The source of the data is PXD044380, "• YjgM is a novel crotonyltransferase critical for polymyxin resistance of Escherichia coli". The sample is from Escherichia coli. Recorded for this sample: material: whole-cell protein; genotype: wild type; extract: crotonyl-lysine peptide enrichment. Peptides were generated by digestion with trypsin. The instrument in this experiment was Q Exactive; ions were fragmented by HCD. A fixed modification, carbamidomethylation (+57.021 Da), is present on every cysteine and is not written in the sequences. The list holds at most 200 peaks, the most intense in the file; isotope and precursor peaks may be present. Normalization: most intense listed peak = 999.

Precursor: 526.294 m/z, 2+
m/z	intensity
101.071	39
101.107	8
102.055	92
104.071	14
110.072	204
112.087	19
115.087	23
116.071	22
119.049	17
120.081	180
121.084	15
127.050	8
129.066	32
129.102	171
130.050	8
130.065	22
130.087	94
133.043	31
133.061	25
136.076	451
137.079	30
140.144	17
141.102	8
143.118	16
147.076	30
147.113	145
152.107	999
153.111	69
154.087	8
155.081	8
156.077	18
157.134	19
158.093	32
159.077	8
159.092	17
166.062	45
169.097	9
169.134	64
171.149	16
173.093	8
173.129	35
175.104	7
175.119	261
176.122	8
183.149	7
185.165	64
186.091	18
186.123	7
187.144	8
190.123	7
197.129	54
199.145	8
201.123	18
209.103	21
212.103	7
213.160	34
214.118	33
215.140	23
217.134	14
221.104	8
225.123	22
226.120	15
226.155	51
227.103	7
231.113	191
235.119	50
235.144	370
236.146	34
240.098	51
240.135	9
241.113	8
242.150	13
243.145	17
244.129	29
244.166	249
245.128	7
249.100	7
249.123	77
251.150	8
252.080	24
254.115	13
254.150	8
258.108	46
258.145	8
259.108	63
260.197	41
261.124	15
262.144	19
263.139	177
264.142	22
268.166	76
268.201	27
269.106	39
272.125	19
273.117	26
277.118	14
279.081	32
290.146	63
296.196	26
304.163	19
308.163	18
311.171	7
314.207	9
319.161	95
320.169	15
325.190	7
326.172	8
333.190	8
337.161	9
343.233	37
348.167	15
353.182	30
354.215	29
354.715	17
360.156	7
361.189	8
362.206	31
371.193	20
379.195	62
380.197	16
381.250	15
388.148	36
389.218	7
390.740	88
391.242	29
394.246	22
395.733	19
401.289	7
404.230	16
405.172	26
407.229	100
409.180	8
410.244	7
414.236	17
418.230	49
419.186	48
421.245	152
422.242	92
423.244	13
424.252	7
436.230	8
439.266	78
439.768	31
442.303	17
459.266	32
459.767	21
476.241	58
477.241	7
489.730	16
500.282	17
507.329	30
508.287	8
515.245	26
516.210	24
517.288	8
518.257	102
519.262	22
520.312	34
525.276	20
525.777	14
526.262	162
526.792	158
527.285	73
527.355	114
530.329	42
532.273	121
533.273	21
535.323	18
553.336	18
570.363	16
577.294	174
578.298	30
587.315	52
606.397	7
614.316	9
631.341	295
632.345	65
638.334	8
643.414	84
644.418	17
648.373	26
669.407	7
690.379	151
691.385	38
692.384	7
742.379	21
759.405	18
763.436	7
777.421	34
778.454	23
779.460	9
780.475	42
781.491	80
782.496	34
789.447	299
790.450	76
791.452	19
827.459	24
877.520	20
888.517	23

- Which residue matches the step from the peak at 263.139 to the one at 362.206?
  The distance between the peaks is 99.067, which fits the residue mass of valine (V), 99.068.

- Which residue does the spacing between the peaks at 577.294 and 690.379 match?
  The separation is 113.085, consistent with leucine or isoleucine (L/I) at residue mass 113.084.

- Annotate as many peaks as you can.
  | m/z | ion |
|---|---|
| 175.119 | y1 +R |
| 290.146 | y2 +D |
| 389.218 | y3 +V |
| 577.294 | y5 +TS |
| 690.379 | y6 +I |
| 789.447 | y7 +V |
| 888.517 | y8 +V |
| 263.139 | b2 +YV |
| 362.206 | b3 +V |
| 158.093 | y1-NH3 |
| 273.117 | y2-NH3 |
| 245.128 | b2-H2O |
| 235.144 | a2 |
| 517.288 | p-H2O 2+ |
| 296.196 | internal VIT-H2O |
| 314.207 | internal VIT |
| 112.087 | imm. R-NH3 |
| 136.076 | imm. Y |
| 137.079 | imm. Y iso1 |
| 176.122 | y1 iso1 |
| 236.146 | a2 iso1 |
| 264.142 | b2 iso1 |
| 578.298 | y5 iso1 |
| 691.385 | y6 iso1 |
| 692.384 | y6 iso2 |
| 790.450 | y7 iso1 |
| 791.452 | y7 iso2 |

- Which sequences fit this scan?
  YVVITSVDR (confidence 0.99)

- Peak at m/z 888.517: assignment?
  m/z 888.517 = y8; the last 8 residues (VVITSVDR), charge 1+.